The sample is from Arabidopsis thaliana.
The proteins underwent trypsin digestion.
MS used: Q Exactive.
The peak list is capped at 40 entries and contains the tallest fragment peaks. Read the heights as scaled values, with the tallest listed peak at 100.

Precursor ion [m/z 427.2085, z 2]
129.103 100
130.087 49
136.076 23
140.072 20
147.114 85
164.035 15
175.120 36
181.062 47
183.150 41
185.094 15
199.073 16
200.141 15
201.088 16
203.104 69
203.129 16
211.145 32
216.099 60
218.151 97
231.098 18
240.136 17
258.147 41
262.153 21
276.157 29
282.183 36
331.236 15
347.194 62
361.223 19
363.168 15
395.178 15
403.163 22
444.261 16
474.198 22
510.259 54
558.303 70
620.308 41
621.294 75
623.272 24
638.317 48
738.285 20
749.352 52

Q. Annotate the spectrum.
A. y1-H2O (129.103); y1 (147.114); y5-NH3 (621.294); y3 (347.194); b2 (216.099); y4 (510.259); y6-NH3 (749.352); y1-NH3 (130.087); y5 (638.317); y5-H2O (620.308); y2-H2O (258.147); y2 (276.157); imm(Y) (136.076); b2-NH3 (199.073); int(AE) (201.088); int(QYA) (363.168)

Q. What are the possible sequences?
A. SQQYAEK
Certainty: 0.99
Next best: none close

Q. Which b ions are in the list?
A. b2.

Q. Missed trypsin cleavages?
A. Missed sites: 0.

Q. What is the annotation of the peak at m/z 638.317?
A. You are looking at y5 at m/z 638.317, which corresponds to the last 5 residues (QYAEK), charge 1+.